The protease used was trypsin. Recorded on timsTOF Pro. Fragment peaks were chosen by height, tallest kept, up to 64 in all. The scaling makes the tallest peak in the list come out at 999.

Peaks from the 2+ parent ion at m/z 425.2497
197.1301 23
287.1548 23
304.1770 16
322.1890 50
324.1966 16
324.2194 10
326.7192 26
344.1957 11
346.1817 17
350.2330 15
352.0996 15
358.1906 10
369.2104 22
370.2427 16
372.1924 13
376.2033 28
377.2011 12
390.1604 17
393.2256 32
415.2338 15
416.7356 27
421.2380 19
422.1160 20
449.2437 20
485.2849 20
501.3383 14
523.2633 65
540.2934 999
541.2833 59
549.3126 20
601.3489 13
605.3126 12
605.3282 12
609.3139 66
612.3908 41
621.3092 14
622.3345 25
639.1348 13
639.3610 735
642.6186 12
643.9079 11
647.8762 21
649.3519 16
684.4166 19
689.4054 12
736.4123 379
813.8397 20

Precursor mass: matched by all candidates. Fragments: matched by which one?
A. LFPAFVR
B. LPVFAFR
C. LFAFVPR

(B)
How many b and y ions match? 1 for A, 5 for B and 1 for C.

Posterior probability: 90%
Annotation: y4 (540.2934), y5 (639.3610), y6 (736.4123), y4-NH3 (523.2633), y2 (322.1890), y3 (393.2256), y3-NH3 (376.2033), prec-NH3(2+) (416.7356), y5-NH3 (622.3345), int(PV) (197.1301), y2-H2O (304.1770), int(PVFA) (415.2338), int(PVF) (344.1957)